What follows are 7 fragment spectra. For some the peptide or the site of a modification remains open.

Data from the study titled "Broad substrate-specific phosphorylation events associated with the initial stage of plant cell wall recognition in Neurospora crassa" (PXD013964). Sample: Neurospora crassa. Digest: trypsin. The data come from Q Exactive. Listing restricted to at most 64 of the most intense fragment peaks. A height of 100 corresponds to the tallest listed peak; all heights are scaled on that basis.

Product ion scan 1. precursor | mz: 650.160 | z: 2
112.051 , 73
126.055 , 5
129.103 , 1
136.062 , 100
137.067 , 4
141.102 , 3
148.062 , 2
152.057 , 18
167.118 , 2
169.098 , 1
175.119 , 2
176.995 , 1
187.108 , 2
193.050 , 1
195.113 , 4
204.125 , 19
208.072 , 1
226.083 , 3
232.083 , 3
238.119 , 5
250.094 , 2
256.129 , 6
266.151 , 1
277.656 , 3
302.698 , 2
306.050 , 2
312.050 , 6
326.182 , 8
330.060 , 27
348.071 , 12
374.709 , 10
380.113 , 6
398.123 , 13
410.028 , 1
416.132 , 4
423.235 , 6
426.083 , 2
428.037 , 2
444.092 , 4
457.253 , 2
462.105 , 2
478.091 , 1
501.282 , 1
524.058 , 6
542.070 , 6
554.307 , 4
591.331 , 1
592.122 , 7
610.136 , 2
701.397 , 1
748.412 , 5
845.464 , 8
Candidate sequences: no peptide assigned

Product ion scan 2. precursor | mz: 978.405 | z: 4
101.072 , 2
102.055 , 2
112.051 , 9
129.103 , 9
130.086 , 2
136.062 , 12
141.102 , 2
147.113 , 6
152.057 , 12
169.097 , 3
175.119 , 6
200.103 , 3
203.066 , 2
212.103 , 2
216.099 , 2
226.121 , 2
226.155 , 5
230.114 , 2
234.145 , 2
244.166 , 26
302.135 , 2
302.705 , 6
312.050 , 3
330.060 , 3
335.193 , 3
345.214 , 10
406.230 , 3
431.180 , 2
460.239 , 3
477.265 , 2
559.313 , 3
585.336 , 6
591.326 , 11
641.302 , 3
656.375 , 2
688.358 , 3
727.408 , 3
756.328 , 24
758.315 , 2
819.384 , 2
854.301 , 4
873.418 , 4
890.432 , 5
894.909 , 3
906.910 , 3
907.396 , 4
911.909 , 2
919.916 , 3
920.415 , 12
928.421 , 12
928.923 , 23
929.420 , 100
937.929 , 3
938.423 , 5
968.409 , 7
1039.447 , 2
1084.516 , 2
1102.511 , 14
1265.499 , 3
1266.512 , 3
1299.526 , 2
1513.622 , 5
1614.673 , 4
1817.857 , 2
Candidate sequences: none found

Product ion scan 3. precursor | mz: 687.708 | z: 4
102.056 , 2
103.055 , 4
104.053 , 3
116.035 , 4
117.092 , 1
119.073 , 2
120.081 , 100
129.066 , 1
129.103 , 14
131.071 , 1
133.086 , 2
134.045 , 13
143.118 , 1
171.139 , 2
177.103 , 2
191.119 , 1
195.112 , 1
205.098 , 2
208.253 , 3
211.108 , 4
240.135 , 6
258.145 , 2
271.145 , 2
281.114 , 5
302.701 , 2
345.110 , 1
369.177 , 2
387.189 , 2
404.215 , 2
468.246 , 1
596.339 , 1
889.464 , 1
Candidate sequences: no peptide assigned

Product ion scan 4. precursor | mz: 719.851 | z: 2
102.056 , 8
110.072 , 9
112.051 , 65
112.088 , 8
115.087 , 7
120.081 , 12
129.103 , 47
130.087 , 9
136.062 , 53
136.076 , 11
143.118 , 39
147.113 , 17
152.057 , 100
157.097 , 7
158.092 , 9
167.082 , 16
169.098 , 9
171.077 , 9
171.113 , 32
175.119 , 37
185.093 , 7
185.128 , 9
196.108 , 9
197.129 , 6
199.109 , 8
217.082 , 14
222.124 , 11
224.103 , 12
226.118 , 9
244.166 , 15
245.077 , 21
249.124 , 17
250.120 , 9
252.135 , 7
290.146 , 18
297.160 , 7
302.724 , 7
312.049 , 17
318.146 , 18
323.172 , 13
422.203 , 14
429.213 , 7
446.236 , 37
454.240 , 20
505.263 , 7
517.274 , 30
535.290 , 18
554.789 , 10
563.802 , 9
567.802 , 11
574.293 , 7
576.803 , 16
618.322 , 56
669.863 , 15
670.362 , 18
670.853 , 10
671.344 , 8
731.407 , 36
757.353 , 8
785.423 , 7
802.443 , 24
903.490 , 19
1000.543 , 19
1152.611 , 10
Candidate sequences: not identified

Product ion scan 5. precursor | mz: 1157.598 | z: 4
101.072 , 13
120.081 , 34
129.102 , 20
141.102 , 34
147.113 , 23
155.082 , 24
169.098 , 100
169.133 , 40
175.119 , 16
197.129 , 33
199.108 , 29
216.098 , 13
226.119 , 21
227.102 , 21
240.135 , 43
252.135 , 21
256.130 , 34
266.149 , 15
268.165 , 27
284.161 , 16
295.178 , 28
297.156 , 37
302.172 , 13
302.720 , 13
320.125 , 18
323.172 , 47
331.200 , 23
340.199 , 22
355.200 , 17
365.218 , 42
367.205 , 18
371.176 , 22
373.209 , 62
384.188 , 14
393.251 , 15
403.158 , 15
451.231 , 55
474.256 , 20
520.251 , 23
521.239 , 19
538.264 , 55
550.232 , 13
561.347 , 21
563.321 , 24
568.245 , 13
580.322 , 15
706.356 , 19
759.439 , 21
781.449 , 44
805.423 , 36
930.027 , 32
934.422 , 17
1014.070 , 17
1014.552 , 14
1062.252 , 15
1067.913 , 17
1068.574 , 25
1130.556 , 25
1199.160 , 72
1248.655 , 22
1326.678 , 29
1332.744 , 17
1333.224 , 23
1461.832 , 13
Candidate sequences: no reliable match

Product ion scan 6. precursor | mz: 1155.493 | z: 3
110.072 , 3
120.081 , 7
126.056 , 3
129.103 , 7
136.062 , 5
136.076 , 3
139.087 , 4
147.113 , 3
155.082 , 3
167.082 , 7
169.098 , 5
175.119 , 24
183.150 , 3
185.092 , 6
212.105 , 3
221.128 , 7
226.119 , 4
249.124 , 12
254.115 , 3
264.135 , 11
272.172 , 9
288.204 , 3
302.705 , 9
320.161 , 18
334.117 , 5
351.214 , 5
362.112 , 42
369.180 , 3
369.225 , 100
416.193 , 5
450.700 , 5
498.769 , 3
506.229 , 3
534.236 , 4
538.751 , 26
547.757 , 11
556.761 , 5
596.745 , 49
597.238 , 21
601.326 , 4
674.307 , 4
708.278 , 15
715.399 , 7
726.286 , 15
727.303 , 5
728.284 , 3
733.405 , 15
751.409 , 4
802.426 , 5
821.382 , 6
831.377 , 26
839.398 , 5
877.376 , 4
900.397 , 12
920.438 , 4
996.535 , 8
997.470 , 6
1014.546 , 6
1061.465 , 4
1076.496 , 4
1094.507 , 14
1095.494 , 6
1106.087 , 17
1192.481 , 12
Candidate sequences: unknown

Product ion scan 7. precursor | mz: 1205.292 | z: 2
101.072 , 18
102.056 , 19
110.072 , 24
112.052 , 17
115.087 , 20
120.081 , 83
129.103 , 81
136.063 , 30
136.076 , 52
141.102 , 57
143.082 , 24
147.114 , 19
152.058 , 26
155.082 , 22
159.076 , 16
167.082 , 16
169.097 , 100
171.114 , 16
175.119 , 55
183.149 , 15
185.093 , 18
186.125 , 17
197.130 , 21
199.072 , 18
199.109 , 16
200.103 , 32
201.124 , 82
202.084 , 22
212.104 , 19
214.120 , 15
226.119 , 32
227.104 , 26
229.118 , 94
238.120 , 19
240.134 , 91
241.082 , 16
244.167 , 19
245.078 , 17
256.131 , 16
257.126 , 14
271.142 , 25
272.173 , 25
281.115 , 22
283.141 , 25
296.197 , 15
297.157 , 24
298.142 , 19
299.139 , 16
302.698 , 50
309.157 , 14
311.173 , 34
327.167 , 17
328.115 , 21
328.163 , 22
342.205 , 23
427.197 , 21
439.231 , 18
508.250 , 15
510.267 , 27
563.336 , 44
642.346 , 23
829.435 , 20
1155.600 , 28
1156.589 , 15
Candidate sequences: not identified